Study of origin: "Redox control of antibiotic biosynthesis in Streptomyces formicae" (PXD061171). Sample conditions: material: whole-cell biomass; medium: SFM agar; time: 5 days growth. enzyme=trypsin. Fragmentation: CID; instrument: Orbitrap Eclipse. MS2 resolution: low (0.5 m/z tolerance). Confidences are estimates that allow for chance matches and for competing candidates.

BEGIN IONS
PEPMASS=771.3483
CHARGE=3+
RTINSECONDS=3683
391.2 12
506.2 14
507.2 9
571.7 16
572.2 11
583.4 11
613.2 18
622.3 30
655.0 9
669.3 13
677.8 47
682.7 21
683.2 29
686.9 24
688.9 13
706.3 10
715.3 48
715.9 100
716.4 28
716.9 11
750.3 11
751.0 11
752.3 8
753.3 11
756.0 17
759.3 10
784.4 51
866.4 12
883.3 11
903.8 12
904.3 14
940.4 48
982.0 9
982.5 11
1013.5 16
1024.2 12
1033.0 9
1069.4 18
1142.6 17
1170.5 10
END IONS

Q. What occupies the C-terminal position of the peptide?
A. Arginine, written R.

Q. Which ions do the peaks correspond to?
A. y3 (391.2), y4 (506.2), b9-H2O++ (613.2), b9++ (622.3), y5 (669.3), b10-H2O++ (677.8), b10++ (686.9), b11-H2O++ (706.3), b11++ (715.3), y13++ or b4 (752.3), b12-H2O++ (756.0), y6 (784.4), b6 (866.4), y7 (883.3), b14++ (903.8), y8 (940.4), b7 (1013.5), y9 (1069.4), b8 (1142.6), y10 (1170.5)

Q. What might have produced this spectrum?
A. [+304.2071]-SIC[+57.0215]SGGFETEGVDYDSER
P(correct): 0.99

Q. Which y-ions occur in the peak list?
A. y3, y4, y5, y6, y7, y8, y9 and y10.

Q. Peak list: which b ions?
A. b6, b7, b8, b9, b10, b11 and b14.

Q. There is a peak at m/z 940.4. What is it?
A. What appears at m/z 940.4 is y8, namely the last 8 residues (GVDYDSER), charge 1+.

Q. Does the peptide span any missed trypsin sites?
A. The peptide contains none.